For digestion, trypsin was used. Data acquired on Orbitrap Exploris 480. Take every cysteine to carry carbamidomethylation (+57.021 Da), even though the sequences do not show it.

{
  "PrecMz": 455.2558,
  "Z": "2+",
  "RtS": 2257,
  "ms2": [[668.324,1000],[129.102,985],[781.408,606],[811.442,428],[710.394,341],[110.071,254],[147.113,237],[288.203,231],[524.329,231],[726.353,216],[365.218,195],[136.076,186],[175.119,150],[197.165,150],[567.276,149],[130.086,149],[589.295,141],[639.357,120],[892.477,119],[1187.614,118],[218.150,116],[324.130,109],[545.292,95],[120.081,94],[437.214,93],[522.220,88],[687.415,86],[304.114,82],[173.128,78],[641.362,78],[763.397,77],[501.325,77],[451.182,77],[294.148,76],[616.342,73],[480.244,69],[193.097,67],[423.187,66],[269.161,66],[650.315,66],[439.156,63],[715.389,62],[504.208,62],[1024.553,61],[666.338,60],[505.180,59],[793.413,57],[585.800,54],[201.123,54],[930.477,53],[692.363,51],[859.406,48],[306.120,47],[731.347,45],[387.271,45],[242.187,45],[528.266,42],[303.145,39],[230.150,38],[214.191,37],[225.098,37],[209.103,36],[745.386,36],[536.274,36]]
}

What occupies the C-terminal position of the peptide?
That is lysine (K).

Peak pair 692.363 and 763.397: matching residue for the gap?
Delta = 71.034; match: alanine (A) (residue mass 71.037).

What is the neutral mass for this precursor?
The neutral mass is 908.497 Da, from (m/z − 1.00728) × 2.

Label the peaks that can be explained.
147.113 is y1+ +K; 218.150 is y2+ +A; 365.218 is y3+ +F; 480.244 is y4+ +D; 567.276 is y5+ +S; 668.324 is y6+ +T; 781.408 is y7+ +I; 242.187 is b2+ +KI; 545.292 is b5+ +TSD; 692.363 is b6+ +F; 763.397 is b7+ +A; 129.102 is y1-H2O+; 130.086 is y1-NH3+; 201.123 is y2-NH3+; 650.315 is y6-H2O+; 528.266 is b5-NH3+; 745.386 is b7-H2O+; 214.191 is a2+; 304.114 is internal-TSD; 451.182 is internal-TSDF; 120.081 is Imm-F

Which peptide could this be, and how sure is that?
#1 KITSDFAK (high)

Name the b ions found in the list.
b2, b5, b6 and b7.

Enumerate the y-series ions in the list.
y1, y2, y3, y4, y5, y6 and y7.

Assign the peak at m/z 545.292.
The m/z 545.292 peak is b5+, meaning the first 5 residues (KITSD), charge 1+.

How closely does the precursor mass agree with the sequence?
Error +0.3 ppm vs. calculated m/z 455.2556.